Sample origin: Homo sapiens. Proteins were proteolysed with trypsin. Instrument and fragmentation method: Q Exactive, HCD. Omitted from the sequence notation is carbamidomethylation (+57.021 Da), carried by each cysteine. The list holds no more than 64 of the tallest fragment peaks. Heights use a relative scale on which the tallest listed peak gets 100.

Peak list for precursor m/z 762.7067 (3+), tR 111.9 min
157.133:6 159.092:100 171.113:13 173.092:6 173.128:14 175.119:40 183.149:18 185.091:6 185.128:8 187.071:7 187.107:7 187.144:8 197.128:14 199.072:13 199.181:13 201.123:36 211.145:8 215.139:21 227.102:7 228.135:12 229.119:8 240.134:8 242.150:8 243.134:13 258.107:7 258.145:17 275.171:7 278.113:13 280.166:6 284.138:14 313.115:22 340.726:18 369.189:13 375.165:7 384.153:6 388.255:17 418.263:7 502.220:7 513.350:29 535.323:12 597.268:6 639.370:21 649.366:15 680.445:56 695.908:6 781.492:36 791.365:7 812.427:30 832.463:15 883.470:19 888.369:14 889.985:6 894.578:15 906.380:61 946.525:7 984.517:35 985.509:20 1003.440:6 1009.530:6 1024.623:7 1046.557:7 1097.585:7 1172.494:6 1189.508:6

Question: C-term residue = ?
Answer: Lysine, written K.

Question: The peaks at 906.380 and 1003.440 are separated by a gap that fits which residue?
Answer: The observed gap, 97.060, agrees with the residue mass of proline (P), 97.053.

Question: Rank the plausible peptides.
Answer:
1) LPYNTSDDPWLTAYNFLQK: high, 99%

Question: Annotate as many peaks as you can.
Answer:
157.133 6 ?
159.092 100 imm W
171.113 13 ?
173.092 6 ?
173.128 14 ?
175.119 40 ?
183.149 18 a2
185.091 6 ?
185.128 8 ?
187.071 7 ?
187.107 7 ?
187.144 8 ?
197.128 14 ?
199.072 13 ?
199.181 13 ?
201.123 36 ?
211.145 8 b2
215.139 21 ?
227.102 7 ?
228.135 12 ?
229.119 8 ?
240.134 8 ?
242.150 8 ?
243.134 13 ?
258.107 7 ?
258.145 17 y2-NH3
275.171 7 y2
278.113 13 ?
280.166 6 ?
284.138 14 ?
313.115 22 ?
340.726 18 ?
369.189 13 ?
375.165 7 PYN internal
384.153 6 ?
388.255 17 y3
418.263 7 ?
502.220 7 ?
513.350 29 ?
535.323 12 y4
597.268 6 ?
639.370 21 ?
649.366 15 y5
680.445 56 ?
695.908 6 ?
781.492 36 ?
791.365 7 b7
812.427 30 y6
832.463 15 ?
883.470 19 y7
888.369 14 b8-H2O
889.985 6 ?
894.578 15 ?
906.380 61 b8
946.525 7 ?
984.517 35 y8
985.509 20 ?
1003.440 6 b9
1009.530 6 ?
1024.623 7 ?
1046.557 7 ?
1097.585 7 y9
1172.494 6 b10-NH3
1189.508 6 b10

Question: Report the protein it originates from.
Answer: Phospholipase A-2-activating protein (PLAA, Q9Y263), residues 418 to 436.

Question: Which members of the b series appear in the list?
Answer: b2, b7, b8, b9 and b10.